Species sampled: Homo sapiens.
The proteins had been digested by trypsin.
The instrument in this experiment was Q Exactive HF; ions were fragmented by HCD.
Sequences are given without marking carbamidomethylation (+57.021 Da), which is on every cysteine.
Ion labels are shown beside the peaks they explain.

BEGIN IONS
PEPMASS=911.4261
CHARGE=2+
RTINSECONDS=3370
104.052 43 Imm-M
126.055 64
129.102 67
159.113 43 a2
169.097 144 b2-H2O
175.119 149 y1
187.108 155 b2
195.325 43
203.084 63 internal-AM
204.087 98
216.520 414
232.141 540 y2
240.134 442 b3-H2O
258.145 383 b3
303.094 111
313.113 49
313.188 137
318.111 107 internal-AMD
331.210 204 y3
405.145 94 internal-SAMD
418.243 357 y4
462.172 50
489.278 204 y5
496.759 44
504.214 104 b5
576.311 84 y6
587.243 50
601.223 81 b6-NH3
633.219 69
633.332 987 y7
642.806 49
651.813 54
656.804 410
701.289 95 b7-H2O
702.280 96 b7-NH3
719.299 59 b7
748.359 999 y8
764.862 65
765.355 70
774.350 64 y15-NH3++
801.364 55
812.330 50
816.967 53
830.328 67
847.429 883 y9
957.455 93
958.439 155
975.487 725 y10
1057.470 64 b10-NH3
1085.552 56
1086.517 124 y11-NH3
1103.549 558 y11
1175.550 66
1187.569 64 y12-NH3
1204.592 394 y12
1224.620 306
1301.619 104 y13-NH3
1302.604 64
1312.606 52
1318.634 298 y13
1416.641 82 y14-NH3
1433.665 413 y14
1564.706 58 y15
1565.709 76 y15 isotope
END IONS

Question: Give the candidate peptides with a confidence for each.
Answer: VSAMDNTQQVDGSASVGR
Conf.: 99%
Other possibilities: none

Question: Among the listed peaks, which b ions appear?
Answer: b2, b3, b5 and b7.

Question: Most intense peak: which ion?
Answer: The ion y8 gives the peak at m/z 748.359; it corresponds to the last 8 residues (DGSASVGR), charge 1+.

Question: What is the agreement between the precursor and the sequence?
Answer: Theoretical m/z = 911.4234, thus error = +2.9 ppm.